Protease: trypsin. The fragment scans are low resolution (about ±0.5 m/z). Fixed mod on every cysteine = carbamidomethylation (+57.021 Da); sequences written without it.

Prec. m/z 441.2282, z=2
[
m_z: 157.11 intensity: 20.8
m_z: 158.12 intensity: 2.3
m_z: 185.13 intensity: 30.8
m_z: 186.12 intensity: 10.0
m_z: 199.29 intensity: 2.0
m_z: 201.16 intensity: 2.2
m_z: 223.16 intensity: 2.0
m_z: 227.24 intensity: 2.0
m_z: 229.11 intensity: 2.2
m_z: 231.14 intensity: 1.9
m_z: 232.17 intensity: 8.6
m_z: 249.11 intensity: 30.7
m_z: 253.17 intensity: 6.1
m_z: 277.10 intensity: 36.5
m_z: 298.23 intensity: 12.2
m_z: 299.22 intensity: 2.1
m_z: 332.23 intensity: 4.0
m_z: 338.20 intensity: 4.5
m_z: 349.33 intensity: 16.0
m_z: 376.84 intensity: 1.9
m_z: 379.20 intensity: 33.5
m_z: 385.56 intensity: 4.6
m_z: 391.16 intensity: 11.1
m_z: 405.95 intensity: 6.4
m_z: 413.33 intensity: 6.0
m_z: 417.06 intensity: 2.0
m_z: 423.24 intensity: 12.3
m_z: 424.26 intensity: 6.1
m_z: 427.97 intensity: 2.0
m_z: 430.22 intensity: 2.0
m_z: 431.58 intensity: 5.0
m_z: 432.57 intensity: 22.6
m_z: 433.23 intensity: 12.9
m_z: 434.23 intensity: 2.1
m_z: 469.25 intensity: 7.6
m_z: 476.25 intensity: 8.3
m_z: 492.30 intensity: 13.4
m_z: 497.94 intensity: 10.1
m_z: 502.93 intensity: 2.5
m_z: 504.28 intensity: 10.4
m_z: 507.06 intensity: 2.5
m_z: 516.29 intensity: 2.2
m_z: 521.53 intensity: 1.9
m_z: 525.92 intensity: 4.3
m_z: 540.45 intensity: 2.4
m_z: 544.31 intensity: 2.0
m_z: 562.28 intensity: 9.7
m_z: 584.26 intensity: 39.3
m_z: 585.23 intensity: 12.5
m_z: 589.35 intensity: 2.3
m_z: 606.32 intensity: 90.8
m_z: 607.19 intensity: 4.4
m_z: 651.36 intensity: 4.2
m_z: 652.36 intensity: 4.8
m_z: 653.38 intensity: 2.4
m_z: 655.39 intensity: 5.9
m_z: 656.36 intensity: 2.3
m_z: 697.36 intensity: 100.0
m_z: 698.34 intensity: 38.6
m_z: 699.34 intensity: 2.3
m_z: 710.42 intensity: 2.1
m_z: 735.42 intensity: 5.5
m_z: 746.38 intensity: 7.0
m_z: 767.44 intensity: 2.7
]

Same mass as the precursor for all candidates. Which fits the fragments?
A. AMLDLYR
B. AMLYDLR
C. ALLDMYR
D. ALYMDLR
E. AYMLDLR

ALLDMYR, choice C. Matching the b and y ions to the spectrum gives 4 for A, 1 for B, 10 for C, 4 for D and 2 for E.

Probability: 0.99
Peak identities: 157.11: a2 or y1-H2O; 185.13: b2; 298.23: b3; 338.20: y2; 349.33: y5++; 413.33: b4; 432.57: prec-H2O++; 469.25: y3; 516.29: a5; 544.31: b5; 584.26: y4; 585.23: y4 iso1; 697.36: y5; 698.34: y5 iso1